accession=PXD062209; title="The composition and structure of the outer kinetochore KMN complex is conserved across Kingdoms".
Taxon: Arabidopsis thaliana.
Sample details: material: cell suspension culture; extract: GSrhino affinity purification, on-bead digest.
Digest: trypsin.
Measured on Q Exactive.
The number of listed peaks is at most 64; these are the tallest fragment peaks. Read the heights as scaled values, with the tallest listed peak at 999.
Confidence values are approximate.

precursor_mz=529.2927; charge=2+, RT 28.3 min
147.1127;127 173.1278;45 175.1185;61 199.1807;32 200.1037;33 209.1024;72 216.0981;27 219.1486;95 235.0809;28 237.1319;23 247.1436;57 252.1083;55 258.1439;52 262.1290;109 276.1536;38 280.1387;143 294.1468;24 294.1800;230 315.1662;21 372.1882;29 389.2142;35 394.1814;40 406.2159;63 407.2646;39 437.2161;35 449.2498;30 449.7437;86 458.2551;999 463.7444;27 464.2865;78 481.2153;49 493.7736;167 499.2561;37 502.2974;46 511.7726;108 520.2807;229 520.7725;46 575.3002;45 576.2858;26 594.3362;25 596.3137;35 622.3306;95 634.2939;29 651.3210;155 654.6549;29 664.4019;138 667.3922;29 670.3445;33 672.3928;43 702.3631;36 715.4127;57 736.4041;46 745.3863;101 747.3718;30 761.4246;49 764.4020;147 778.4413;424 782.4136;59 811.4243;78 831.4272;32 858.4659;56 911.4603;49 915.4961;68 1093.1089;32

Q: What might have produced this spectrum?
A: AAHNSIGLFK
Estimated probability: 0.99

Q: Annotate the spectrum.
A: 147.1127: y1+; 209.1024: int. AH; 252.1083: int. HN; 258.1439: int. SIG; 262.1290: b3-H2O+; 280.1387: b3+; 294.1800: y2+; 315.1662: int. NSI; 372.1882: int. NSIG; 394.1814: b4+; 407.2646: y3+; 449.2498: y8-H2O++; 449.7437: y8-NH3++; 458.2551: y8++; 464.2865: y4+; 481.2153: b5+; 493.7736: y9++; 520.2807: precursor-H2O++; 520.7725: precursor-NH3++; 576.2858: b6-H2O+; 634.2939: b7-NH3+; 651.3210: b7+; 664.4019: y6+; 736.4041: a8+; 747.3718: b8-NH3+; 761.4246: y7-NH3+; 764.4020: b8+; 778.4413: y7+; 911.4603: b9+; 915.4961: y8+

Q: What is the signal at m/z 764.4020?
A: For m/z 764.4020, the assignment is b8+: the first 8 residues (AAHNSIGL), charge 1+.

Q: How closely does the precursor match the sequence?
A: The mass error is -0.7 ppm, as the calculated m/z is 529.2931.